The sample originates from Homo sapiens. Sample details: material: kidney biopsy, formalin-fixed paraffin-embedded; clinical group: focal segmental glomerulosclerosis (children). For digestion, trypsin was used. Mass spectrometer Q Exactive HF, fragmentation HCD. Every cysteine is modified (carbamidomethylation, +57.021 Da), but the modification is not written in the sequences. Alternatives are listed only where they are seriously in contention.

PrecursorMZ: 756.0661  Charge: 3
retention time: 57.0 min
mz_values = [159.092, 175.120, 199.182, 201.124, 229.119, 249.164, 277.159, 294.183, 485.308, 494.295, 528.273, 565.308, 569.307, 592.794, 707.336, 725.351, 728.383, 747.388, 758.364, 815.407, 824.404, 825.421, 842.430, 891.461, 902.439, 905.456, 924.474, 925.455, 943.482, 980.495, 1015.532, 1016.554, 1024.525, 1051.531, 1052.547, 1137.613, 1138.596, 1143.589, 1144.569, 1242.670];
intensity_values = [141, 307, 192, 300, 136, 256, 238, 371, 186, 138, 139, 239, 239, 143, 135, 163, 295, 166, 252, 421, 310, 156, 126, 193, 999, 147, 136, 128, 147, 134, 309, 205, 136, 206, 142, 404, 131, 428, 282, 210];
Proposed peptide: LSPPVPSCSVVGAISSYYVQR
Posterior probability: 99%
Other possibilities: none
Mods: only the fixed ones
Molecular formula: C101H160N26O31S
Theoretical neutral mass: 2265.1464 Da
Matched intensity: 46%
Bonds covered: 11 of 20
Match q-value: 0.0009
Protein match: Xylulose kinase (XYLB, O75191)
Protein positions: 245-265
Species: Homo sapiens
Assigned peaks: 175.120 y1; 565.308 y4; 728.383 y5; 815.407 y6; 902.439 y7; 1015.532 y8; 1143.589 y10; 1242.670 y11; 201.124 b2; 494.295 b5; 925.455 b9; 1024.525 b10; 294.183 int. PPV